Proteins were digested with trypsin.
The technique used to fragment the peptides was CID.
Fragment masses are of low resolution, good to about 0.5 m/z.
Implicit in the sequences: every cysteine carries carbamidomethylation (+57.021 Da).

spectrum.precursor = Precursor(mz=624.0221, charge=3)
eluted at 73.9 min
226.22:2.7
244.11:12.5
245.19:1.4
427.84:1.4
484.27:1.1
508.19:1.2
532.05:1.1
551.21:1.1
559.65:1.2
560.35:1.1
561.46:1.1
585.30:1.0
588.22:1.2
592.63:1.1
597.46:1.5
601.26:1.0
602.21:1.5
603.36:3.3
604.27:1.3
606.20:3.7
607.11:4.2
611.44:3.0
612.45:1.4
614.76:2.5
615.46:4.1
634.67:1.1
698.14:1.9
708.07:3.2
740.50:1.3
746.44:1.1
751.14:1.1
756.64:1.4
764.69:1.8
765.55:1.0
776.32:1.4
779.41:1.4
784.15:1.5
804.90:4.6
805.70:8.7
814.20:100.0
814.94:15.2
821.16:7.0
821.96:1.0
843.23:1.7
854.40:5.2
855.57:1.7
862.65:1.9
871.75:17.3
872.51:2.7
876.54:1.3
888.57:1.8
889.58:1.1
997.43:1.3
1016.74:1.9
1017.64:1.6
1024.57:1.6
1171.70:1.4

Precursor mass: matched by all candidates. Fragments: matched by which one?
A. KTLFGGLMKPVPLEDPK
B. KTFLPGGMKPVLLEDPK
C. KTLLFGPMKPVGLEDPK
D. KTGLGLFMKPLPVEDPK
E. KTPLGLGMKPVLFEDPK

KTLLFGPMKPVGLEDPK, choice C. Matching b and y ions: 11 for A, 9 for B, 17 for C, 6 for D and 8 for E.

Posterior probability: 99%
Peak labels: 226.22 is y2-H2O+; 244.11 is y2+; 603.36 is b5+; 604.27 is b5+ M+1; 607.11 is b11++; 708.07 is y13++; 804.90 is b15-H2O++; 805.70 is b15-NH3++; 814.20 is b15++; 821.16 is y15++; 854.40 is y8+; 855.57 is y8+ M+1; 871.75 is y16++